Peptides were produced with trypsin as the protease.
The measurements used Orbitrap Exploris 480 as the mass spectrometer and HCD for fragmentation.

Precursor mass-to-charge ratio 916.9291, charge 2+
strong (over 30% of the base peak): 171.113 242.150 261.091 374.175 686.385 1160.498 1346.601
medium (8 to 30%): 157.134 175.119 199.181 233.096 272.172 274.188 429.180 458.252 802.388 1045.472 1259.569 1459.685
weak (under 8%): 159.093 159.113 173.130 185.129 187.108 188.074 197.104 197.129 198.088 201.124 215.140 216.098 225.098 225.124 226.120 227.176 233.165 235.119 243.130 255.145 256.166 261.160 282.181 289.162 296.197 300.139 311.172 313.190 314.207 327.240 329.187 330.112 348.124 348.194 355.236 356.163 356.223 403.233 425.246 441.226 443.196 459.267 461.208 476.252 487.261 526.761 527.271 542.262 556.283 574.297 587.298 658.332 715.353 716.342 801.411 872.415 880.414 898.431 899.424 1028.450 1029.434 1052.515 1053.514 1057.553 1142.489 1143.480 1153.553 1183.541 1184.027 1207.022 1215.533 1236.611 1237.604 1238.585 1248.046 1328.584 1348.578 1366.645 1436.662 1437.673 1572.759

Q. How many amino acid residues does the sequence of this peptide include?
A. 16 residues long.

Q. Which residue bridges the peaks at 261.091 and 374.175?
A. Observed 113.084, residue mass 113.084, matched to leucine or isoleucine (L/I).

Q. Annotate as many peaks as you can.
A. 175.119 -> y1, 272.172 -> y2, 458.252 -> y3, 587.298 -> y4, 658.332 -> y5, 715.353 -> y6, 802.388 -> y7, 1045.472 -> y9, 1160.498 -> y10, 1259.569 -> y11, 1346.601 -> y12, 1459.685 -> y13, 1572.759 -> y14, 261.091 -> b2, 374.175 -> b3, 487.261 -> b4, 574.297 -> b5, 255.145 -> y2-NH3, 441.226 -> y3-NH3, 1028.450 -> y9-NH3, 1142.489 -> y10-H2O, 1143.480 -> y10-NH3, 1328.584 -> y12-H2O, 356.163 -> b3-H2O, 556.283 -> b5-H2O, 898.431 -> b8-H2O, 899.424 -> b8-NH3, 233.096 -> a2, 459.267 -> a4, 159.113 -> int(SV-CO), 173.130 -> int(IS-CO), 187.108 -> int(SV), 198.088 -> int(SGA-H2O), 199.181 -> int(LI-CO), 201.124 -> int(IS), 216.098 -> int(SGA), 227.176 -> int(LI), 296.197 -> int(LIS-H2O), 314.207 -> int(LIS), 159.093 -> immonium W

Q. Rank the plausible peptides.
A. MELISVDQDSGAEWPR (very high)